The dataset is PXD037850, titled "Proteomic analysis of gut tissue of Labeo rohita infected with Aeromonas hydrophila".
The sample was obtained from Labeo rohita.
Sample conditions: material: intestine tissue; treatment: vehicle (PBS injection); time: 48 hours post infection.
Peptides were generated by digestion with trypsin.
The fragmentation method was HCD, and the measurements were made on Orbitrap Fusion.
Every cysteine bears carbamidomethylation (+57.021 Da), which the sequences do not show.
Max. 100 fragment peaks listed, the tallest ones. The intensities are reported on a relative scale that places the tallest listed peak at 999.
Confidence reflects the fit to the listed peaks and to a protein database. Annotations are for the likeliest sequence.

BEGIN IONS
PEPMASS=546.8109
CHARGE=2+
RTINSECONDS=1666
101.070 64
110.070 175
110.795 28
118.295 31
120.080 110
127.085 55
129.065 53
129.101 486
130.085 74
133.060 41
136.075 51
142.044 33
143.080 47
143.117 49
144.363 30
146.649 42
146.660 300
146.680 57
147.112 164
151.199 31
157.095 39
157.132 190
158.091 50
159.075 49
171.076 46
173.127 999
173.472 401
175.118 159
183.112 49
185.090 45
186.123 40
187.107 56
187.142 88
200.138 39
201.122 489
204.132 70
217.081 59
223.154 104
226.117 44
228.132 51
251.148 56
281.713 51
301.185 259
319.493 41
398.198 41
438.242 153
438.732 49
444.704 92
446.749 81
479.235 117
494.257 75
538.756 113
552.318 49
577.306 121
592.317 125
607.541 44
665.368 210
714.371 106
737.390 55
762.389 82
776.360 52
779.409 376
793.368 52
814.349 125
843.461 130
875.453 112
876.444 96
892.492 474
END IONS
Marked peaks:
147.112: y1 +K
204.132: y2 +G
301.185: y3 +P
438.242: y4 +H
665.368: y7 +GGL
779.409: y8 +N
892.492: y9 +I
446.749: y9²⁺
201.122: b2 +TV
129.101: y1-H2O
130.085: y1-NH3
186.123: y2-H2O
187.107: y2-NH3
762.389: y8-NH3
183.112: b2-H2O
173.127: a2
200.138: IN-CO internal
223.154: LH-CO internal
228.132: IN internal
251.148: LH internal
110.070: imm(H)
Suggested sequence: TVINGGLHPGK
P(correct): 99%
Modified residues: none; Mass error: -1.4 ppm; Cleavages seen: 7 of 10; Stretches of unproven order: T1-V2, G5-L7